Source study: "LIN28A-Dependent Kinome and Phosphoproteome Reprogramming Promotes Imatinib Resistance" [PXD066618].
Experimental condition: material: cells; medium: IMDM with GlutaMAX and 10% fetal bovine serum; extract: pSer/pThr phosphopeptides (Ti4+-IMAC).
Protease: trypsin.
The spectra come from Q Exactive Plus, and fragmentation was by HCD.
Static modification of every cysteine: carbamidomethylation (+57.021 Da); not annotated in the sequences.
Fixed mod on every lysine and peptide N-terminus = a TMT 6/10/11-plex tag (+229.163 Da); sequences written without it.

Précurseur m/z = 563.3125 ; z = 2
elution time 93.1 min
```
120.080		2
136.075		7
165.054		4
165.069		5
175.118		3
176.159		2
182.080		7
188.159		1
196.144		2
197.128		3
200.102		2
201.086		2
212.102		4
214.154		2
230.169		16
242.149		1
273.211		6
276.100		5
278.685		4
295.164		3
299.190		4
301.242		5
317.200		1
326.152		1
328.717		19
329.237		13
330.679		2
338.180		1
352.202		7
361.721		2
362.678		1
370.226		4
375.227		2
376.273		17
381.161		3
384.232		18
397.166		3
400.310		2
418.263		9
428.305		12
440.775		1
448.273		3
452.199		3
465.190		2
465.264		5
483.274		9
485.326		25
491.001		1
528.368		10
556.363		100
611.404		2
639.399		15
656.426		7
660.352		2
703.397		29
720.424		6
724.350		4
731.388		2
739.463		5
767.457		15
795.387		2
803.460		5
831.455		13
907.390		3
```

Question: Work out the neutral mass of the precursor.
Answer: 1124.610 Da; that is (m/z − 1.00728) times 2.

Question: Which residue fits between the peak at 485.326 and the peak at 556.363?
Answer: Gap: 71.037 | Match: alanine (A) | Residue mass: 71.037

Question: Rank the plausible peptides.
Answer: {"VVGAM(ox)QLY": 0.99}

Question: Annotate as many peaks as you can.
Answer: 182.080 is y1, 295.164 is y2, 329.237 is b1, 428.305 is b2, 485.326 is b3, 556.363 is b4, 703.397 is b5, 831.455 is b6, 639.399 is b5-CH4SO, 767.457 is b6-CH4SO, 301.242 is a1, 400.310 is a2, 528.368 is a4, 803.460 is a6, 214.154 is int QL-CO, 242.149 is int QL, 276.100 is int M(ox)Q, 136.075 is imm(Y), 230.169 is tag ion